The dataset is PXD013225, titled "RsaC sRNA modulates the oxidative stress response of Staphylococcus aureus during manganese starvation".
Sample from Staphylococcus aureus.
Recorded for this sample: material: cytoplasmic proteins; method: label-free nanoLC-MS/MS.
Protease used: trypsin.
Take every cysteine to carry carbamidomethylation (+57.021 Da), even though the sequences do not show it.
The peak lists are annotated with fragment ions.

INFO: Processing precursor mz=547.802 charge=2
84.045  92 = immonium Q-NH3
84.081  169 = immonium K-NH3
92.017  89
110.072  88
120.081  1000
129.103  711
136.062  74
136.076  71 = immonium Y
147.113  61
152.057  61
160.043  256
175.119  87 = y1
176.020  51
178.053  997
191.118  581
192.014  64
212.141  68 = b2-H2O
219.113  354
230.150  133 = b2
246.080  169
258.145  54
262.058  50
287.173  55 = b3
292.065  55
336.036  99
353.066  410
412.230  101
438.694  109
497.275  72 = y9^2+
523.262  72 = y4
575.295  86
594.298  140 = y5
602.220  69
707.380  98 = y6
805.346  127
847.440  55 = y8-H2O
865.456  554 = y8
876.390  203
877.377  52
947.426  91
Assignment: TKGTIAGQYR
How sure: 0.99
PTMs: none
Formula: C47H79N15O15
Theoretical neutral mass: 1093.5880 Da
Share of listed intensity explained: 22%
Backbone bonds with an ion: 7 of 9
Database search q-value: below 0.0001
Measured neutral mass: 1093.589 Da
Stretches of unproven order: G7-Y9
Further peaks fit a co-eluting peptide: FAADDYHQK (2+, m/z 547.75): 147.113 = y1, 219.113 = b2, 412.230 = y3, 575.295 = y4, 805.346 = y6, 876.390 = y7, 947.426 = y8